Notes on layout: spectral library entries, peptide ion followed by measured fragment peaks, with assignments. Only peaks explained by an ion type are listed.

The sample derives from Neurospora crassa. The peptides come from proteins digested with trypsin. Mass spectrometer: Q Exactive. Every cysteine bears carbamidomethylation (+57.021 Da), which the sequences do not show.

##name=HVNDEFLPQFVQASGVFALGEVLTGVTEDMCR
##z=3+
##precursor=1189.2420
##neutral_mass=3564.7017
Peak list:
110.072 : 19 [imm H]
120.081 : 31 [imm F]
175.120 : 9 [y1]
200.104 : 5 [int QA]
209.140 : 5 [a2]
226.119 : 31 [int PQ]
237.134 : 10 [b2]
335.149 : 6 [y2]
373.188 : 19 [int PQF]
466.195 : 42 [y3]
472.256 : 8 [int PQFV]
581.216 : 22 [y4]
595.251 : 10 [b5]
614.293 : 17 [b10++]
710.267 : 6 [y5]
742.310 : 30 [b6]
763.368 : 9 [b13++]
811.308 : 40 [y6]
827.400 : 25 [a7]
855.401 : 100 [b7]
910.374 : 10 [y7]
967.400 : 61 [y8]
1068.450 : 40 [y9]
1080.511 : 8 [b9]
1181.517 : 31 [y10]
1227.571 : 17 [b10]
1280.599 : 10 [y11]
Chance of being right: 99%

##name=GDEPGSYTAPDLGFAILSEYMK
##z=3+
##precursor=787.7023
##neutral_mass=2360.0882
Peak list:
102.056 : 14 [imm E]
104.053 : 5 [imm M]
120.081 : 100 [imm F]
129.103 : 23 [y1-H2O]
130.087 : 9 [y1-NH3]
136.076 : 27 [imm Y]
145.061 : 7 [a2]
147.113 : 19 [y1]
155.082 : 6 [int PG]
157.134 : 9 [int AI-CO]
173.056 : 16 [b2]
173.129 : 4 [int LS-CO]
177.103 : 8 [int GF-CO]
185.092 : 5 [int PD-CO]
185.129 : 5 [int AI]
199.181 : 7 [int IL-CO]
201.124 : 8 [int LS]
205.098 : 6 [int GF]
213.088 : 22 [int PD]
217.083 : 10 [int SE]
219.113 : 6 [int FA]
224.103 : 5 [int PGS-H2O]
227.176 : 5 [int IL]
242.115 : 7 [int PGS]
245.078 : 4 [int DE]
276.135 : 6 [int GFA]
278.154 : 17 [y2]
302.099 : 5 [b3]
312.157 : 9 [int LSE-H2O]
326.173 : 7 [int PDL]
330.167 : 5 [int LSE]
377.183 : 4 [y6-NH3++]
380.146 : 16 [int SEY]
383.193 : 5 [int PDLG]
405.176 : 5 [int PGSY]
441.218 : 19 [y3]
493.234 : 5 [int LSEY]
552.247 : 4 [y4-H2O]
570.263 : 10 [y4]
577.266 : 6 [int PGSYTA]
601.299 : 5 [int PDLGFA]
657.292 : 32 [y5]
770.376 : 37 [y6]
883.463 : 20 [y7]
954.497 : 17 [y8]
1101.558 : 4 [y9]
1158.579 : 6 [y10]
Chance of being right: 99%